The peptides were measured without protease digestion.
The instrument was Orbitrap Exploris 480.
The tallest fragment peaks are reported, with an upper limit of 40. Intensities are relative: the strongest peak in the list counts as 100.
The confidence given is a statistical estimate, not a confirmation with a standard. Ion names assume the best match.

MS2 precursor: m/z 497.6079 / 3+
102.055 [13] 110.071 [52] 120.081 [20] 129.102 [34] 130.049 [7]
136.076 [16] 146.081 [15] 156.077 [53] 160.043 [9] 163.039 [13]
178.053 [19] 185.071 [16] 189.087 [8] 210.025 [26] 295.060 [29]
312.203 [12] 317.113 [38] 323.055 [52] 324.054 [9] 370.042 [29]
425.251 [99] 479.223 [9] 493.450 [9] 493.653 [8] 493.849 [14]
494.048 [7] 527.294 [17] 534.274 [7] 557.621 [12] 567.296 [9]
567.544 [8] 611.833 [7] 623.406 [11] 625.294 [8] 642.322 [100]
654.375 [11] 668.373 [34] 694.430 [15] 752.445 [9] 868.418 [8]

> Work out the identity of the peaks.
102.055: imm(E), 110.071: imm(H), 156.077: y(1)+, 312.203: y(5)++, 425.251: y(7)++, 527.294: b(5)+, 611.833: b(11)++, 623.406: y(5)+, 625.294: b(6)-NH3+, 642.322: b(6)+, 668.373: b(12)++, 694.430: int. PEVRVL, 752.445: y(6)+, 868.418: b(8)+

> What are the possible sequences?
RLAADDPEVRVLH, probability 99%

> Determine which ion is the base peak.
m/z 642.322 is assigned as b(6)+, that is, the first 6 residues (RLAADD), charge 1+.

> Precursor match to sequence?
m/z (calc) = 497.6073; error = +1.2 ppm.

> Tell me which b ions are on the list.
b5, b6, b8, b11 and b12.

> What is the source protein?
Ephrin-A1 (EFNA1, P20827), residues 165 to 177.